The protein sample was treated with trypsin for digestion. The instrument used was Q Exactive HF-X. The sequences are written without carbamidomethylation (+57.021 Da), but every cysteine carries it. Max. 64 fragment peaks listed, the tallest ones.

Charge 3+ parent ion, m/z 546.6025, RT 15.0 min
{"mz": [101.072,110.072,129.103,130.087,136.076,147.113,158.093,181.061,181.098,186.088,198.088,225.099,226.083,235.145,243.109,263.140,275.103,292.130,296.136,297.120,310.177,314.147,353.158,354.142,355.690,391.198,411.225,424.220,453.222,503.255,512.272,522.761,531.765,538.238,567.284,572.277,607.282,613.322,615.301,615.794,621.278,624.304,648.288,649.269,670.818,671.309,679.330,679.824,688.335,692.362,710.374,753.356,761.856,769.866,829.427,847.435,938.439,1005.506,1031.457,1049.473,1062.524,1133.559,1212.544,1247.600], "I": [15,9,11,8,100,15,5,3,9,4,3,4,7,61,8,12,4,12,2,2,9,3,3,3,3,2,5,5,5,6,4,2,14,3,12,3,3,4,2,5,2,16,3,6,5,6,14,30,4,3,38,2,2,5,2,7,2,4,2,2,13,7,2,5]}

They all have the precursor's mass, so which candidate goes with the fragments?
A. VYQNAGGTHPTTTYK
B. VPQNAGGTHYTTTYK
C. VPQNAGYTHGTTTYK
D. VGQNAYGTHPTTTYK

The answer is A. Matched b and y ion counts: 21 for A, 8 for B, 7 for C and 12 for D.

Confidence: confident
Peak annotations:
y1: 147.113
y2: 310.177
y3: 411.225
y4: 512.272
y5: 613.322
y6: 710.374
y6++: 355.690
y7: 847.435
y7++: 424.220
y9: 1005.506
y9++: 503.255
y10: 1062.524
y10++: 531.765
y11: 1133.559
y11++: 567.284
y12: 1247.600
y12++: 624.304
y13++: 688.335
y14++: 769.866
b2: 263.140
b3: 391.198
y1-H2O: 129.103
y1-NH3: 130.087
y6-H2O: 692.362
y7-H2O: 829.427
y10-H2O++: 522.761
y12-H2O++: 615.301
y12-NH3++: 615.794
y13-H2O++: 679.330
y13-NH3++: 679.824
a2: 235.145
internal NA-CO: 158.093
internal NA: 186.088
internal QN: 243.109
internal YQ: 292.130
internal GTH: 296.136
internal QNA: 314.147
internal GGTH: 353.158
imm(Q): 101.072
imm(H): 110.072
imm(Y): 136.076